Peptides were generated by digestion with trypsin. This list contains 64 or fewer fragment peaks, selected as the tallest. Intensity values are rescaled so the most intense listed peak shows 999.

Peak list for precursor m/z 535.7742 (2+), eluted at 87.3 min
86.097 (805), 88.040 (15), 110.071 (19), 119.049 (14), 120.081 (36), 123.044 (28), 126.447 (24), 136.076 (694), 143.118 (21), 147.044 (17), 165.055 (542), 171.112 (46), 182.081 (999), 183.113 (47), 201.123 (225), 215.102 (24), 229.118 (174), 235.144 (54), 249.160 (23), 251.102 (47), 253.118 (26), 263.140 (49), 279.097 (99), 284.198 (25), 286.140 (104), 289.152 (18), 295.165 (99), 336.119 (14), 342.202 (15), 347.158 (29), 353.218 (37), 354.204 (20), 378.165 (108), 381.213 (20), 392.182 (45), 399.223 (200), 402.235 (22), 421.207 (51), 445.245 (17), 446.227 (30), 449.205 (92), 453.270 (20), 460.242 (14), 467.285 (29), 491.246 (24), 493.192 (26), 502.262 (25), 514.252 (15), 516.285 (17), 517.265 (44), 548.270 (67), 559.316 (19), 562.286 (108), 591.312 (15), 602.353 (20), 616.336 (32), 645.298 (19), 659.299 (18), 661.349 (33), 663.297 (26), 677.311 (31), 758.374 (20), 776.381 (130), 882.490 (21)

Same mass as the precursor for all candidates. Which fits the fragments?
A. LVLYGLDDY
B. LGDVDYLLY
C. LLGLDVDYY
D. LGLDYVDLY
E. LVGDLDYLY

Selected: D, LGLDYVDLY.

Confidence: high
Assigned peaks:
86.097	imm(L/I)
88.040	imm(D)
136.076	imm(Y)
143.118	a2
171.112	b2
182.081	y1
201.123	int. LD-CO
215.102	int. VD
229.118	int. LD
235.144	int. YV-CO
251.102	int. DY-CO
263.140	int. YV
279.097	int. DY
284.198	b3
286.140	int. GLD
295.165	y2
378.165	int. DYV
381.213	b4-H2O
392.182	y3-H2O
399.223	b4
449.205	int. GLDY
491.246	y4-H2O
493.192	int. DYVD
562.286	b5
661.349	b6
758.374	b7-H2O
776.381	b7